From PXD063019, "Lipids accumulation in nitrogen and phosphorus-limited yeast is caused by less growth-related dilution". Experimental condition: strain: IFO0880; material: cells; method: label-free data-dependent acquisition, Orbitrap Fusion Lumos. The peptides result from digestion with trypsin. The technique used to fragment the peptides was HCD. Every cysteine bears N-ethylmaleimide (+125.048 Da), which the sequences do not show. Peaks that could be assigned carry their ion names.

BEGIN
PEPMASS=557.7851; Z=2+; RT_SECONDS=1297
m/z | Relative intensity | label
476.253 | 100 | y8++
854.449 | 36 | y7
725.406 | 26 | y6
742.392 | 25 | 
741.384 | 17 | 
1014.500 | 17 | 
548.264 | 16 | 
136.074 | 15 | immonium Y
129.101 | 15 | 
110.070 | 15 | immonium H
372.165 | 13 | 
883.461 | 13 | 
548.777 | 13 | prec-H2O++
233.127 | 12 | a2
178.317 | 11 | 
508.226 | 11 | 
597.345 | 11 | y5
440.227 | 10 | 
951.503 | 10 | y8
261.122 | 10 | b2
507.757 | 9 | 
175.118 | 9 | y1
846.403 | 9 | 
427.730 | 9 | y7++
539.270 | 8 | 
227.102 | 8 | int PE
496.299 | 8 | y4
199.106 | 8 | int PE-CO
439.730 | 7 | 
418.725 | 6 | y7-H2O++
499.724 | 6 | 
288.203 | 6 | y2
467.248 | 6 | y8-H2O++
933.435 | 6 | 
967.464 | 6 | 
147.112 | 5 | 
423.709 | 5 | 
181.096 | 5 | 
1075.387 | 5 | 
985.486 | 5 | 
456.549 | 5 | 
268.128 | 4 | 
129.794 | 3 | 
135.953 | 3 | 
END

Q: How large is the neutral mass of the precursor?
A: 1113.556 Da, found by subtracting 1.00728 from the m/z and multiplying the difference by 2.

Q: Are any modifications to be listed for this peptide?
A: Negative.

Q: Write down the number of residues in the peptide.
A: A total of 9 residues.

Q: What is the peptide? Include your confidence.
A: YPEQTAHLR (prob. 99%)